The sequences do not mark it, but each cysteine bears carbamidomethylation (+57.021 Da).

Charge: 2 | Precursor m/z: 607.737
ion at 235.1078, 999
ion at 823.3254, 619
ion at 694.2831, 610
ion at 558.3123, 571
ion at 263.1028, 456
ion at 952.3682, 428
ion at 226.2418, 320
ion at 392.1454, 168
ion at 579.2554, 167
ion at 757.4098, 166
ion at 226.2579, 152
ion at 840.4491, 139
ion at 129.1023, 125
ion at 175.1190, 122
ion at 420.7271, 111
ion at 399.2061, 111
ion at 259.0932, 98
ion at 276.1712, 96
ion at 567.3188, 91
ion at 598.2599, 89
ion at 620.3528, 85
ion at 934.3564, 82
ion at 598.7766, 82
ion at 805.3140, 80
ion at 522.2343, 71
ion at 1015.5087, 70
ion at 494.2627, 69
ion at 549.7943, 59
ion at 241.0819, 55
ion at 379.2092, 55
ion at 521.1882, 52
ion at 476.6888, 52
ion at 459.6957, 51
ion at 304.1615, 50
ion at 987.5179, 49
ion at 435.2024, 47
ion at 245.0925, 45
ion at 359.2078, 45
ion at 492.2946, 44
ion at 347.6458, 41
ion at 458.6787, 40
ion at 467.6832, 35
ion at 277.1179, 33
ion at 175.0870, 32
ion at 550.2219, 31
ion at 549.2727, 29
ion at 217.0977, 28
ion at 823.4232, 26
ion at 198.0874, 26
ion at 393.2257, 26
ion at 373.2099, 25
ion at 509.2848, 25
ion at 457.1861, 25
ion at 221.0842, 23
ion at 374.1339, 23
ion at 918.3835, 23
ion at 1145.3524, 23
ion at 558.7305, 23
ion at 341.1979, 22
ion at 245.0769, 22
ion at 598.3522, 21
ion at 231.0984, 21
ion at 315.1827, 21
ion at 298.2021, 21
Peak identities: y1 (175.12), y2 (304.16), y3 (435.20), y4 (522.23), y5 (579.26), y6 (694.28), y6^2 (347.65), y7 (823.33), y8 (952.37), y8^2 (476.69), y9^2 (550.22), b2 (263.10), b3 (392.15), b4 (521.19), y7-H2O (805.31), y8-H2O (934.36), y8-H2O^2 (467.68), b2-H2O (245.09), b3-H2O (374.13), a2 (235.11), EE-CO internal (231.10), EE-H2O internal (241.08), EN[+0.9840] internal (245.08), EE internal (259.09), FE internal (277.12)
Proposed sequence: DFEEN[+0.9840]GSMER
Assignment confidence: high, 99%
Theoretical neutral mass: 1213.4557 Da
Cleavages seen: 9 of 9
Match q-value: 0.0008
Precursor neutral mass: 1213.459 Da

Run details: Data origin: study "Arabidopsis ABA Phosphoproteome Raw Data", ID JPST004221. Sample organism: Arabidopsis thaliana. The sample: strain: Col-0; genotype: wild type; material: root; treatment: abscisic acid (ABA); dose: 50 µM; time: 0 min; extract: phosphopeptide enrichment (HAMMOC). Cleavage enzyme: trypsin. MS instrument: Q Exactive | fragmentation: HCD.